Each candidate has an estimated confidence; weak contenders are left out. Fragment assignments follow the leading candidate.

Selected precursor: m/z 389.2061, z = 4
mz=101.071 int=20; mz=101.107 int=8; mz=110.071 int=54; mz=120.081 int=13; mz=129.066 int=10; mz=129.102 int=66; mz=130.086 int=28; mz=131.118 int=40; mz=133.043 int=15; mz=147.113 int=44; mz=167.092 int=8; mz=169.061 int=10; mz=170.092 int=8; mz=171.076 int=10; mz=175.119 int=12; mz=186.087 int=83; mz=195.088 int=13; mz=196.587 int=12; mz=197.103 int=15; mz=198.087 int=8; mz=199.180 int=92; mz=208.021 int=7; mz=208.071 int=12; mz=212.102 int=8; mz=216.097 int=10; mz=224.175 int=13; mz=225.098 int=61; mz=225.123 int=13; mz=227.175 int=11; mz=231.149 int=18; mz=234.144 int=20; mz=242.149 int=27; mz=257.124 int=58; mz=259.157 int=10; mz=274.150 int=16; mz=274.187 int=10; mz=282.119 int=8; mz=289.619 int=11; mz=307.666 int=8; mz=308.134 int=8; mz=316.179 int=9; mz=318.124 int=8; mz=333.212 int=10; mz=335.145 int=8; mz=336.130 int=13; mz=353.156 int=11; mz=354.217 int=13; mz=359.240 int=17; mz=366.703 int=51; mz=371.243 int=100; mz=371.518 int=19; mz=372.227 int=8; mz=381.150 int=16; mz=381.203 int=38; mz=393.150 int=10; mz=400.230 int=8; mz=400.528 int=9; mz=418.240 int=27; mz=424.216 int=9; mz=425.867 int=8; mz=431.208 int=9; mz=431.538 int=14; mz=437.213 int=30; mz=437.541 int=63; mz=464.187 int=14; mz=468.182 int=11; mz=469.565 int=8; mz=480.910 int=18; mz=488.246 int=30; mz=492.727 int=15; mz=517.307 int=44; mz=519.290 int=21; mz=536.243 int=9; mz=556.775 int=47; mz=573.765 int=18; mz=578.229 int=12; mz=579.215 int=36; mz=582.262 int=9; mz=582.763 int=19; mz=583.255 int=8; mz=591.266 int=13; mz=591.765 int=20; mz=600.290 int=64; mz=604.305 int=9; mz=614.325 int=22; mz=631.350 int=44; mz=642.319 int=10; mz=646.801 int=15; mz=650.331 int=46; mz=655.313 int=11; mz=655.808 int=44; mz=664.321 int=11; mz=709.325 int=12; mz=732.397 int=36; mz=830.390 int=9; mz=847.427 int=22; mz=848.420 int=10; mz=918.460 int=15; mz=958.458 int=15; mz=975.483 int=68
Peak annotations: 147.113 (y1 +K), 418.240 (y3 +RD), 517.307 (y4 +V), 259.157 (y4++), 631.350 (y5 +N), 316.179 (y5++), 732.397 (y6 +T), 366.703 (y6++), 847.427 (y7 +D), 424.216 (y7++), 918.460 (y8 +A), 975.483 (y9 +G), 488.246 (y9++), 556.775 (y10++ +H), 371.518 (y10+++), 600.290 (y11++ +S), 400.528 (y11+++), 664.321 (y12++ +Q), 480.910 (y13+++ +L), 227.175 (b2 +LL), 129.102 (y1-H2O), 130.086 (y1-NH3), 400.230 (y3-H2O), 614.325 (y5-NH3), 307.666 (y5-NH3++), 958.458 (y9-NH3), 655.313 (y12-H2O++), 655.808 (y12-NH3++), 199.180 (a2), 282.119 (internal-SHG), 335.145 (internal-QSH-H2O), 353.156 (internal-QSH), 381.150 (internal-HGAD), 101.071 (imm Q), 101.107 (imm K), 110.071 (imm H)
Best match: LLQSHGADTNVRDK
Probability: 99%
Mods: none | Elemental formula: C64H108N22O23 | Calculated monoisotopic mass: 1552.7958 Da | Mass error: -0.3 ppm | Matched intensity: 45% | Bonds covered: 12 of 13 | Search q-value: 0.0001 | Protein match: Ankyrin repeat domain-containing protein 2 (ANKRD2, Q9GZV1) | Protein positions: 232-245 | Species: Homo sapiens | Neutral mass: 1552.795 Da | Order not fixed by the main ion series: R12-D13

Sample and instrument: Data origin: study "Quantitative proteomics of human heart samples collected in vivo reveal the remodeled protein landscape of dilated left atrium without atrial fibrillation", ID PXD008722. Sample organism: Homo sapiens. Sample conditions: material: right atrium biopsy; clinical group: mitral valve regurgitation; fraction: 4. The digestion used trypsin. Mass spectrometer Q Exactive, fragmentation HCD.